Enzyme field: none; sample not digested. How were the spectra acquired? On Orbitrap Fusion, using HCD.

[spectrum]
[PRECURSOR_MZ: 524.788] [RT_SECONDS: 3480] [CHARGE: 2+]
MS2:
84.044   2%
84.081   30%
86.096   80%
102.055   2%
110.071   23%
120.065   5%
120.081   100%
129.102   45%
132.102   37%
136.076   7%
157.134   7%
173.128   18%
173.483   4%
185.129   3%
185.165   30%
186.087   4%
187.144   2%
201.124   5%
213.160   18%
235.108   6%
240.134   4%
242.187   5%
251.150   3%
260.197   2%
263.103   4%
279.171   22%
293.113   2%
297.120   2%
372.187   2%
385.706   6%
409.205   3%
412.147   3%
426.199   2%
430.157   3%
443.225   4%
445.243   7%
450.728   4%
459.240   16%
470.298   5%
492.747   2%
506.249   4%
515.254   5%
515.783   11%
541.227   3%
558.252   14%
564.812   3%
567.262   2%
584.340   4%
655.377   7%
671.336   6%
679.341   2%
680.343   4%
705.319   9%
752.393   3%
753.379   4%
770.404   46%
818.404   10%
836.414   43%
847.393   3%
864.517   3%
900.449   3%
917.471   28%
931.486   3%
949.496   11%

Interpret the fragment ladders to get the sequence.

A neutral mass of 1047.561 Da follows from the precursor at m/z 524.788 with charge 2+.

The y-ion series, read from the C-terminus, with a start of 19.018 (water plus a proton):
y1 132.102: +113.084 = L/I
y2 279.171: +147.069 = F
y? 836.414: +557.243 = a gap, not read here
y? 949.496: +113.082 = L/I
What is left from the last y ion to MH+: 99.07 = V

b ladder (N-terminus first), start = proton (1.007):
b2 213.160: +212.153 = a gap (could be L/I + V, in either order)
b4 470.298: +257.138 = a gap (could be E + K, or R + T, in either order)
b5 584.340: +114.042 = N
b6 655.377: +71.037 = A
b7 770.404: +115.027 = D
b8 917.471: +147.067 = F
MH+ - H2O - last b ion: 113.09 = L/I

So far the sequence reads VL[gap 257.138]NADFL, with masses in place of the unread parts. Read L as L or I.

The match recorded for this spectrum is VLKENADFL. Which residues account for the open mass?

Gap 257.138 -> KE (257.138)
Its calculated mass is 1047.560 Da, and the precursor gives 1047.561.

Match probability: 0.99
Explained peaks: 132.102 [y1 +L]; 279.171 [y2 +F]; 836.414 [y7]; 949.496 [y8 +L]; 213.160 [b2 +VL]; 470.298 [b4 +KE]; 584.340 [b5 +N]; 655.377 [b6 +A]; 770.404 [b7 +D]; 385.706 [b7²⁺]; 917.471 [b8 +F]; 459.240 [b8²⁺]; 818.404 [y7-H2O]; 931.486 [y8-H2O]; 752.393 [b7-H2O]; 753.379 [b7-NH3]; 900.449 [b8-NH3]; 450.728 [b8-NH3²⁺]; 185.165 [a2]; 515.783 [precursor-H2O²⁺]; 186.087 [internal-NA]; 235.108 [internal-DF-CO]; 242.187 [internal-LK]; 263.103 [internal-DF]; 372.187 [internal-KEN]; 430.157 [internal-ENAD]; 443.225 [internal-KENA]; 84.044 [imm(E-H2O)]; 84.081 [imm(K-NH3)]; 86.096 [imm(L/I)]; 102.055 [imm(E)]; 120.081 [imm(F)]